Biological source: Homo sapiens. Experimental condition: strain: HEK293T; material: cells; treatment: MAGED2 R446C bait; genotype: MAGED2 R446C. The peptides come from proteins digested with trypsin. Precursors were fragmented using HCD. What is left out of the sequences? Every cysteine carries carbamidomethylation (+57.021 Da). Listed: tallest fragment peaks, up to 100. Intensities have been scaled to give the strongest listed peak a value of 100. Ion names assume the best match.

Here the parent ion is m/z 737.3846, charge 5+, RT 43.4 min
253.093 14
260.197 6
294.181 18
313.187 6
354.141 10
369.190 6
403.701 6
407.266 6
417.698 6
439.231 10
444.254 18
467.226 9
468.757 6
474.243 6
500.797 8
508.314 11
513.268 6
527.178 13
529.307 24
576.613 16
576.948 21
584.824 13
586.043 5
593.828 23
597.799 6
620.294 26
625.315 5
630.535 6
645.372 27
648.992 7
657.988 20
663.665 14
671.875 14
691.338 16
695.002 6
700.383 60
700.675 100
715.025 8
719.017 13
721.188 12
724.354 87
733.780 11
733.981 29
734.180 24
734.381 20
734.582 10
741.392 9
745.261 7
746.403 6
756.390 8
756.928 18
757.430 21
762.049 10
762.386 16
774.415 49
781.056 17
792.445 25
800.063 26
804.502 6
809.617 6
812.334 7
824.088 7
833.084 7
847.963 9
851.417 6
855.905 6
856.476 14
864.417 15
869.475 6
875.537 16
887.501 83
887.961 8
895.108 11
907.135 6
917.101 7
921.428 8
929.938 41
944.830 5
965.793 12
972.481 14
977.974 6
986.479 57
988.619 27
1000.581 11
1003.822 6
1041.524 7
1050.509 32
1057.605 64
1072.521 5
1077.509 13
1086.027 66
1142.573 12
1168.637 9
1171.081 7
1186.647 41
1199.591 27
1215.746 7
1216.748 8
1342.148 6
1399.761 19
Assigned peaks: {"y2 +FK": 294.181, "y3 +L": 407.266, "y4 +T": 508.314, "y5 +H": 645.372, "y6 +E": 774.415, "y7 +L": 887.501, "y7++": 444.254, "y8 +I": 1000.581, "y8++": 500.797, "y9 +G": 1057.605, "y9++": 529.307, "y10 +E": 1186.647, "y10++": 593.828, "y12++ +GV": 671.875, "y13 +G": 1399.761, "y13++": 700.383, "y14++ +L": 756.928, "y15++ +A": 792.445, "y16++ +Q": 856.476, "y24+++": 907.135, "y25+++ +L": 944.830, "b2 +HD": 253.093, "b6++": 369.190, "b7 +N": 851.417, "b14++": 864.417, "b14+++": 576.613, "b15++ +M": 929.938, "b15+++": 620.294, "b16++ +I": 986.479, "b16+++": 657.988, "b17++ +Q": 1050.509, "b17+++": 700.675, "b18++ +A": 1086.027, "b18+++": 724.354, "b19++ +L": 1142.573, "b19+++": 762.049, "b20++ +G": 1171.081, "b20+++": 781.056, "b21++ +G": 1199.591, "b21+++": 800.063, "b22+++ +V": 833.084, "b24++ +EG": 1342.148, "b24+++": 895.108, "y10-H2O": 1168.637, "y10-H2O++": 584.824, "y16-NH3++": 847.963, "b7-NH3++": 417.698, "b8-NH3++": 474.243, "b14-NH3++": 855.905, "b15-NH3++": 921.428, "b16-NH3++": 977.974, "b18-NH3++": 1077.509, "p-H2O^5": 733.780, "p-NH3^5": 733.981, "IQA internal": 313.187, "b14+++ isotope": 576.948, "p-NH3^5 isotope": 734.180, "p-NH3^5 2nd isotope": 734.381, "p-NH3^5 3rd isotope": 734.582, "y14++ isotope": 757.430, "b19+++ isotope": 762.386}
Putative IDs:
- HDGKLWNLNNYRTDMIQALGGVEGILEHTLFK - 99%
Modified residues: none | Chemical formula: C165H256N46O48S | Theoretical neutral mass: 3681.8726 Da | Mass error: +3.8 ppm | Intensity explained: 80% | Bond coverage: 21 of 31